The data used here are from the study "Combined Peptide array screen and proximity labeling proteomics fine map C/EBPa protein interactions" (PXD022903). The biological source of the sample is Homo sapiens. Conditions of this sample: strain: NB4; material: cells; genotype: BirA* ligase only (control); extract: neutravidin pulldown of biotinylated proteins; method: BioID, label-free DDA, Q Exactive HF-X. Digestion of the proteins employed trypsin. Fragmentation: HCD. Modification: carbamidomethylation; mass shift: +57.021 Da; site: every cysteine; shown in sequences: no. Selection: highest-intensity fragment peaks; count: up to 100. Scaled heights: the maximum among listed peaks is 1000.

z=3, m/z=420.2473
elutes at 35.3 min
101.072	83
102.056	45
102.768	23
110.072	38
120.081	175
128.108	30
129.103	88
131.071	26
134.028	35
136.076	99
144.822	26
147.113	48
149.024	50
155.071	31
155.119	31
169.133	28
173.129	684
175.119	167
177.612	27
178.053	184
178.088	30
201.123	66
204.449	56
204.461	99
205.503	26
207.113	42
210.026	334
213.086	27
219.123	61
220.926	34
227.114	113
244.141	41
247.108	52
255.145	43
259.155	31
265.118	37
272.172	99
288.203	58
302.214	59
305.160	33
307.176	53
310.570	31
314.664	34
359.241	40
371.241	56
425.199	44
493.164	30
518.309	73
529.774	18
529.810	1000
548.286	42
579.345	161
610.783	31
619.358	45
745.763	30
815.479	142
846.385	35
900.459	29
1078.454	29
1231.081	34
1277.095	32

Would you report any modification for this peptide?
None to report.

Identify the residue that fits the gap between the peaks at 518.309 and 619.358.
Gap of 101.049 observed, consistent with residue mass 101.048 for threonine (T).

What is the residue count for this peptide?
Length: 11 residues.

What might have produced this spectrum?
{"TVSRPVTFVPR": "almost certain, 99%"}

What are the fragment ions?
imm(F) (120.08) | a2 (173.13) | y1 (175.12) | y3-NH3²⁺ (177.61) | b2 (201.12) | int SR (244.14) | y2-NH3 (255.15) | y2 (272.17) | y3 (371.24) | y4 (518.31) | y9²⁺ (529.81) | y10²⁺ (579.35) | y5 (619.36) | y7 (815.48)

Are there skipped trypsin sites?
No missed sites.